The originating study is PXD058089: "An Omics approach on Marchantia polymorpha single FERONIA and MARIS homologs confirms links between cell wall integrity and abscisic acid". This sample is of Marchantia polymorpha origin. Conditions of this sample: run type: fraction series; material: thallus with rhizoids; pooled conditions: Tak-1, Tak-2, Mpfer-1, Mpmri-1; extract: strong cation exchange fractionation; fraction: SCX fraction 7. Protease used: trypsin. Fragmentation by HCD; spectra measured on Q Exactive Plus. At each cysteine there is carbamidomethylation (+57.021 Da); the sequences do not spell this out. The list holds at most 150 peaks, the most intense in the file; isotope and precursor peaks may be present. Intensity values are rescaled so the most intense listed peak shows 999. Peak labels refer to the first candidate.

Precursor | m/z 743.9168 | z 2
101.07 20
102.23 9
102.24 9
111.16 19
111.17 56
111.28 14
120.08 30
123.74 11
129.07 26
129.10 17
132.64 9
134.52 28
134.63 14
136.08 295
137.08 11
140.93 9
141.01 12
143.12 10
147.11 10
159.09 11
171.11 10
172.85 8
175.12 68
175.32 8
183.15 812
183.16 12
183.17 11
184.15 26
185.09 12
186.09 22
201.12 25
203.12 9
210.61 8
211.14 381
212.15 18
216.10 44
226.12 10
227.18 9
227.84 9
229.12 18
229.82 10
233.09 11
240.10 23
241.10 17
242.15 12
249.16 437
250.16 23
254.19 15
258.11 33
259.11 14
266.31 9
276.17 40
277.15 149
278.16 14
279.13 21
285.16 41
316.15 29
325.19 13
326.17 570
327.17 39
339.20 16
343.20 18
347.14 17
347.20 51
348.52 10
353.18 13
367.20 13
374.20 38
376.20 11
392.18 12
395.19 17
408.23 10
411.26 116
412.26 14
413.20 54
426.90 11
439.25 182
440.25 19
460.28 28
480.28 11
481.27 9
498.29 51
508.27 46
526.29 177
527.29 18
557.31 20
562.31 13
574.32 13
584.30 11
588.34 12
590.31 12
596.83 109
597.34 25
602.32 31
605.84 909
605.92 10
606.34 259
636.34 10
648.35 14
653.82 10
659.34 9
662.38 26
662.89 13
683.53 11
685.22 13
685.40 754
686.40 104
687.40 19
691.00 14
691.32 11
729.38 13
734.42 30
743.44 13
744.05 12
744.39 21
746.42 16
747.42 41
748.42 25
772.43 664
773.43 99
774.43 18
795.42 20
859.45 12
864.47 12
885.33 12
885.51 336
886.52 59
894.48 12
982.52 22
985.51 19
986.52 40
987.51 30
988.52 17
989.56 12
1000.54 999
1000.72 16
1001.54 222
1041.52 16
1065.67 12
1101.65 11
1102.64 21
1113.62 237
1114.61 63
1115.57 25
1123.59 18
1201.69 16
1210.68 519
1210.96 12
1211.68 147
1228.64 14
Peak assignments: 175.12 is y1 +R; 276.17 is y2 +T; 347.20 is y3 +A; 460.28 is y4 +L; 588.34 is y5 +Q; 685.40 is y6 +P; 343.20 is y6++; 772.43 is y7 +S; 885.51 is y8 +L; 1000.54 is y9 +D; 1113.62 is y10 +I; 557.31 is y10++; 1210.68 is y11 +P; 605.84 is y11++; 662.38 is y12++ +L; 277.15 is b2 +YL; 374.20 is b3 +P; 602.32 is b5 +ID; 982.52 is y9-H2O; 596.83 is y11-H2O++; 584.30 is b5-H2O; 249.16 is a2; 183.15 is int. LP-CO; 185.09 is int. SP; 201.12 is int. LS; 211.14 is int. LP; 226.12 is int. PQ; 229.12 is int. ID; 242.15 is int. QL; 316.15 is int. DLS; 326.17 is int. PID; 339.20 is int. PQL; 413.20 is int. DLSP; 439.25 is int. LPID; 526.29 is int. PIDLS; 101.07 is Q immonium; 136.08 is Y immonium; 137.08 is Y immonium M+1; 184.15 is int. LP-CO M+1; 212.15 is int. LP M+1; 250.16 is a2 M+1; 278.16 is b2 M+1; 327.17 is int. PID M+1; 440.25 is int. LPID M+1; 527.29 is int. PIDLS M+1; 597.34 is y11-H2O++ M+1; 606.34 is y11++ M+1; 686.40 is y6 M+1; 687.40 is y6 M+2; 773.43 is y7 M+1; 774.43 is y7 M+2; 886.52 is y8 M+1; 1001.54 is y9 M+1; 1211.68 is y11 M+1
Proposed sequence: YLPIDLSPQLATR 0.99
Calculated mass: 1485.8191 Da
Mass error: -0.1 ppm
Observed mass: 1485.819 Da